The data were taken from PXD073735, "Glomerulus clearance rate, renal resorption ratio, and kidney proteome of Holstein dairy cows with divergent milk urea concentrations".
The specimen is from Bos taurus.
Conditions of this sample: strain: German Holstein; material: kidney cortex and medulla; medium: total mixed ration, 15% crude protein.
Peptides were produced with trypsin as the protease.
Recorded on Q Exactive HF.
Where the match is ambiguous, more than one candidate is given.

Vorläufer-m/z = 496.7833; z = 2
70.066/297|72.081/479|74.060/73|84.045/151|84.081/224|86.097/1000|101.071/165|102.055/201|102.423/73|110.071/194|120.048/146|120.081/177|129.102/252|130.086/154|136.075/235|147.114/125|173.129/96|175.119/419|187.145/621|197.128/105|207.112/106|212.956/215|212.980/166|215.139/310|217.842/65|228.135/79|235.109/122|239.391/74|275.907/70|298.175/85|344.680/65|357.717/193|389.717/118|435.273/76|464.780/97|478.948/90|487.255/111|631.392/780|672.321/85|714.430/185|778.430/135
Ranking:
  TLM[Oxidation]PVFLR (prob. 0.95)
Elemental formula: C46H77N11O11S
Monoisotopic mass: 991.5525 Da
Intensity explained: 60%
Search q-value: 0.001
From protein: NLR family member X1 (NLRX1, A7MB19)
Neutral mass: 991.552 Da
Residues whose order the peaks leave open: T1-L2, P4-V5, F6-L7
Annotation:
86.10,imm L/I
631.39,y5
187.15,a2
72.08,imm V
175.12,y1
215.14,b2
70.07,imm P
357.72,y6-CH4SO^2
714.43,y6-CH4SO
120.08,imm F
778.43,y6
389.72,y6^2
197.13,b2-H2O
298.18,b3-CH4SO
435.27,y3
74.06,a1